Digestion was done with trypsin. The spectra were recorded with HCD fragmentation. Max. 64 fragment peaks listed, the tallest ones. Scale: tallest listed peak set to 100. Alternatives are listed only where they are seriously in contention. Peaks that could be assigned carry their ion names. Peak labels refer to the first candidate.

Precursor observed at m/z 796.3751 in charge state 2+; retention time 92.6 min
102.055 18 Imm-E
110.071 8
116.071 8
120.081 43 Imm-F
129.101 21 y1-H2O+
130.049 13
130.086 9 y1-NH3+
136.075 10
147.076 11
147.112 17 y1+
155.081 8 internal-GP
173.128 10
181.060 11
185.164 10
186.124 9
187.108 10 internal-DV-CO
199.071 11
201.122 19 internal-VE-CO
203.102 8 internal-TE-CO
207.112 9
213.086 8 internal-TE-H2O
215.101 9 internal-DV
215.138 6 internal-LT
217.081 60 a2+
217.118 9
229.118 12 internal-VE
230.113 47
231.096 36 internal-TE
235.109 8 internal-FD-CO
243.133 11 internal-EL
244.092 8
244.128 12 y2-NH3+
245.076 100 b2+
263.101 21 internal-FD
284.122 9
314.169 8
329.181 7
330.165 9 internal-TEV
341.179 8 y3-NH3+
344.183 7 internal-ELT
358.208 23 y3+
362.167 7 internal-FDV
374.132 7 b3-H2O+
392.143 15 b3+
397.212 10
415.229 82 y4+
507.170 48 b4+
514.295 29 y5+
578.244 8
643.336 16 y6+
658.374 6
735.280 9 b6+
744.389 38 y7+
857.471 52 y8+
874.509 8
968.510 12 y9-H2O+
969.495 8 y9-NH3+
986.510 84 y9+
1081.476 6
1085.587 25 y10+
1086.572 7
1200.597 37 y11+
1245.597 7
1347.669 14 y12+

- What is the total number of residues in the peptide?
  14 amino acid residues.

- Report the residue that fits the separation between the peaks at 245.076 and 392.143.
  Delta = 147.067; match: phenylalanine (F) (residue mass 147.068).

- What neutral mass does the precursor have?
  Subtract 1.00728 from the m/z and multiply the result by 2: 1590.736 Da.

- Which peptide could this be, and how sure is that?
  DEFDVELTEVGPNK, probability 0.99

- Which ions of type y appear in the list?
  y1, y3, y4, y5, y6, y7, y8, y9, y10, y11 and y12.

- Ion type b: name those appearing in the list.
  b2, b3, b4 and b6.

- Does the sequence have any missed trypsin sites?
  No missed cleavages.

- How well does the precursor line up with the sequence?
  By calculation the m/z is 796.3779, which means an error of -3.6 ppm.